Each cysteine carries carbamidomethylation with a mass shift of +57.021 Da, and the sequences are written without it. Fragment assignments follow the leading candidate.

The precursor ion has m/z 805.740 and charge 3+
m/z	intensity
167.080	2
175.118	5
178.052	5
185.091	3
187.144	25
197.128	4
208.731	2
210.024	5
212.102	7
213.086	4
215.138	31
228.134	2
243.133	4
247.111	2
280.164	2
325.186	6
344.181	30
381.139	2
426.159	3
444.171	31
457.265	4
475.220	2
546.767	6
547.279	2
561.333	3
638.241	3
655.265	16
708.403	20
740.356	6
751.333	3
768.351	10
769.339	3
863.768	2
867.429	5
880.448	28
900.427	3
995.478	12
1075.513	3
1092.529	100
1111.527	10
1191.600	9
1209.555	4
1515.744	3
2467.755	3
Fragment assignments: 175.12 y1, 561.33 y5, 708.40 y6, 880.45 y8, 995.48 y9, 1092.53 y10, 546.77 y10++, 1191.60 y11, 215.14 b2, 344.18 b3, 457.27 b4, 900.43 b9, 1111.53 b11, 1075.51 y10-NH3, 197.13 b2-H2O, 187.14 a2, 185.09 int(DP-CO), 212.10 int(PN), 213.09 int(DP), 228.13 int(NI), 243.13 int(LE), 325.19 int(PNI), 444.17 int(PGSSD)
Interpretation: TLEIPGSSDPNIVPDGDFSSLVR
ID confidence: high
Source protein: Complement C4-B (C4b, P01029) | Location: 953-975 | Order taken from the database: T1-L2, P5-D9, P10-N11, G16-D17, S19-V22

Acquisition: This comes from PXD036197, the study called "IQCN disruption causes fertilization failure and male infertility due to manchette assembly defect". The sample originates from Mus musculus. Enzyme: trypsin. The spectra were recorded on Q Exactive HF. Where isotope peaks gave a fragment's charge, it was converted to its singly charged m/z.